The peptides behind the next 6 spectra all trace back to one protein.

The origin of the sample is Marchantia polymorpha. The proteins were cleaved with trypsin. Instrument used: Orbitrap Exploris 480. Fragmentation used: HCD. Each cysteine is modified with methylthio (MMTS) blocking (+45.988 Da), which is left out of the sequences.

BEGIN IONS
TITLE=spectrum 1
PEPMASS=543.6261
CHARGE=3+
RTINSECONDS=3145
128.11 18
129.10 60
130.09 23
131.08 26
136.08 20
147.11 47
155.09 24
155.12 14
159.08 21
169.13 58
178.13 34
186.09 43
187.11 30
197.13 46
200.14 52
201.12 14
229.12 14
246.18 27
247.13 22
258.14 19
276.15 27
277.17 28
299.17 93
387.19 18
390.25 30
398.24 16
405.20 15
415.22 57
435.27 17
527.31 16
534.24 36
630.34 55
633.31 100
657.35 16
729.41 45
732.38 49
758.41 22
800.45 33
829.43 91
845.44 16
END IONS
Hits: {"SATKLEVAPVVEEEK": "99%"}
Ions assigned: [(129.10, "y1-H2O"), (130.09, "y1-NH3"), (131.08, "a2"), (147.11, "y1"), (159.08, "b2"), (169.13, "internal-PV-CO"), (197.13, "internal-PV"), (201.12, "internal-EV-CO"), (229.12, "internal-EV"), (258.14, "y2-H2O"), (276.15, "y2"), (387.19, "y3-H2O"), (405.20, "y3"), (415.22, "y7²⁺"), (534.24, "y4"), (630.34, "b6"), (633.31, "y5"), (729.41, "b7"), (732.38, "y6"), (800.45, "b8"), (829.43, "y7")]

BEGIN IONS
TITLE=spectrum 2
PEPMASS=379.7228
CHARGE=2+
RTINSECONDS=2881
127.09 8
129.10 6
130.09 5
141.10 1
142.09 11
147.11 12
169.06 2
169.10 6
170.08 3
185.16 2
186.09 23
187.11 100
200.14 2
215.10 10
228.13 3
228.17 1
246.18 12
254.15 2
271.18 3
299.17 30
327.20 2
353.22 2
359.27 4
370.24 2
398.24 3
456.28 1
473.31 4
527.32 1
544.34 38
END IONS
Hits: {"DVANLVK": "99%"}
Ions assigned: [(129.10, "y1-H2O"), (130.09, "y1-NH3"), (147.11, "y1"), (186.09, "internal-AN"), (187.11, "a2"), (200.14, "internal-NL-CO"), (215.10, "b2"), (228.13, "internal-NL"), (228.17, "y2-H2O"), (246.18, "y2"), (299.17, "internal-ANL"), (327.20, "internal-NLV"), (359.27, "y3"), (398.24, "internal-VANL"), (456.28, "y4-NH3"), (473.31, "y4"), (527.32, "y5-NH3"), (544.34, "y5")]

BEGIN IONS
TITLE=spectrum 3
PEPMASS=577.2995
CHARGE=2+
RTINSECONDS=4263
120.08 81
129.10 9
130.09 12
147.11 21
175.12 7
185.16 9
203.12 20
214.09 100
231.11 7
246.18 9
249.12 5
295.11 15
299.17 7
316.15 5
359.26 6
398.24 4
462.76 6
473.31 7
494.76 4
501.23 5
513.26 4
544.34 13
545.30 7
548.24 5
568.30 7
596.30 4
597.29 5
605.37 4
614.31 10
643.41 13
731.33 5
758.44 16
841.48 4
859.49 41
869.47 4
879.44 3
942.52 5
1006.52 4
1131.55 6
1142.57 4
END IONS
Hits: {"FM[Oxidation]TDVANLVK": "99%"}
Ions assigned: [(120.08, "immonium F"), (129.10, "y1-H2O"), (130.09, "y1-NH3"), (147.11, "y1"), (231.11, "b2-CH4SO"), (246.18, "y2"), (295.11, "b2"), (299.17, "internal-ANL"), (316.15, "internal-TDV"), (359.26, "y3"), (398.24, "internal-VANL"), (473.31, "y4"), (494.76, "y9-H2O²⁺"), (544.34, "y5"), (545.30, "precursor-CH4SO²⁺"), (568.30, "precursor-H2O²⁺"), (643.41, "y6"), (731.33, "b7-CH4SO"), (758.44, "y7"), (841.48, "y8-H2O"), (859.49, "y8"), (942.52, "y9-CH4SO"), (1006.52, "y9")]

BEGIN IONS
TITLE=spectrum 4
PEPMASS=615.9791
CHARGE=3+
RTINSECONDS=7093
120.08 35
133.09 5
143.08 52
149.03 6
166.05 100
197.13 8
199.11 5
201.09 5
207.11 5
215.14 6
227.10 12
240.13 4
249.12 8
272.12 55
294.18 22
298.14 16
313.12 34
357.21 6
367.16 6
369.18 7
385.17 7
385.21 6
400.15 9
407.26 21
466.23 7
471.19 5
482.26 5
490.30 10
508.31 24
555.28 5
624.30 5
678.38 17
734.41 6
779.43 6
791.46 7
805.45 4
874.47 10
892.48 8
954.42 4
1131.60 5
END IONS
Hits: {"AAEIPPVLTPEASVASFM[Oxidation]": "99%"}
Ions assigned: [(120.08, "immonium F"), (143.08, "b2"), (166.05, "y1"), (197.13, "internal-PV"), (199.11, "internal-TP"), (201.09, "internal-AE"), (215.14, "internal-LT"), (227.10, "internal-PE"), (249.12, "y2-CH4SO"), (272.12, "b3"), (294.18, "internal-PPV"), (298.14, "internal-PEA"), (313.12, "y2"), (357.21, "a4"), (385.17, "internal-PEAS"), (385.21, "b4"), (400.15, "y3"), (407.26, "internal-IPPV"), (471.19, "y4"), (482.26, "b5"), (508.31, "internal-PPVLT"), (555.28, "internal-PEASVA"), (678.38, "b7"), (791.46, "b8"), (954.42, "y9")]

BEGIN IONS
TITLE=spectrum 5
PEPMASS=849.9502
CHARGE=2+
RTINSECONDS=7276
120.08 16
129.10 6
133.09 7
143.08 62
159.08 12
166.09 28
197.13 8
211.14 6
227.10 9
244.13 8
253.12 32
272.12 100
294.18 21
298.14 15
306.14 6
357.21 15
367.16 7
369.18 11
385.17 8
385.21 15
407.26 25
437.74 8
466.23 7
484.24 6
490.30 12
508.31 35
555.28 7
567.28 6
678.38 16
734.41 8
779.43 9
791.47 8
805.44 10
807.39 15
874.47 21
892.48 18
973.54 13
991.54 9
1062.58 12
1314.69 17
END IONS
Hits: {"AAEIPPVLTPEASVASF": "99%"}
Ions assigned: [(120.08, "immonium F"), (143.08, "b2"), (159.08, "internal-AS"), (166.09, "y1"), (197.13, "internal-PV"), (211.14, "internal-IP"), (227.10, "internal-PE"), (244.13, "a3"), (253.12, "y2"), (272.12, "b3"), (294.18, "internal-PPV"), (298.14, "internal-PEA"), (306.14, "y3-H2O"), (357.21, "a4"), (385.17, "internal-PEAS"), (385.21, "b4"), (407.26, "internal-IPPV"), (484.24, "internal-PEASV"), (508.31, "internal-PPVLT"), (555.28, "internal-PEASVA"), (678.38, "b7"), (791.47, "b8"), (807.39, "y8"), (1314.69, "y13")]

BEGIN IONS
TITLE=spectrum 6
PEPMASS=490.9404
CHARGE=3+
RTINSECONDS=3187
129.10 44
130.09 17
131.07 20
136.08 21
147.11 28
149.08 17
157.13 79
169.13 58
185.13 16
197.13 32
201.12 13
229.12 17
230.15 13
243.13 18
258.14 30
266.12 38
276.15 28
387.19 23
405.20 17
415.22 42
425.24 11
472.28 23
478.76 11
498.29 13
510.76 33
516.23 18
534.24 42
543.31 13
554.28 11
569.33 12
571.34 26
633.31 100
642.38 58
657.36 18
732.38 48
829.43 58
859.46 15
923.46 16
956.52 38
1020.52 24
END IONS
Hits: {"TKLEVAPVVEEEK": "99%"}
Ions assigned: [(129.10, "y1-H2O"), (130.09, "y1-NH3"), (147.11, "y1"), (169.13, "internal-PV-CO"), (197.13, "internal-PV"), (201.12, "internal-EV-CO"), (229.12, "internal-EV"), (230.15, "b2"), (243.13, "internal-LE"), (258.14, "y2-H2O"), (276.15, "y2"), (387.19, "y3-H2O"), (405.20, "y3"), (415.22, "y7²⁺"), (425.24, "internal-PVVE"), (472.28, "b4"), (516.23, "y4-H2O"), (534.24, "y4"), (554.28, "internal-PVVEE"), (571.34, "b5"), (633.31, "y5"), (642.38, "b6"), (732.38, "y6"), (829.43, "y7")]

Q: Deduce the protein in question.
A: Biotin carboxyl carrier protein of acetyl-CoA carboxylase (AXG93_3932s1090, A0A176VKB0).

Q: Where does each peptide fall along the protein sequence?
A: SATKLEVAPVVEEEK (68-82), TKLEVAPVVEEEK (70-82), AAEIPPVLTPEASVASF (86-102), AAEIPPVLTPEASVASFM (86-103), FMTDVANLVK (102-111), DVANLVK (105-111).

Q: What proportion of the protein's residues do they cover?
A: 41 of 275 residues, which is 15%.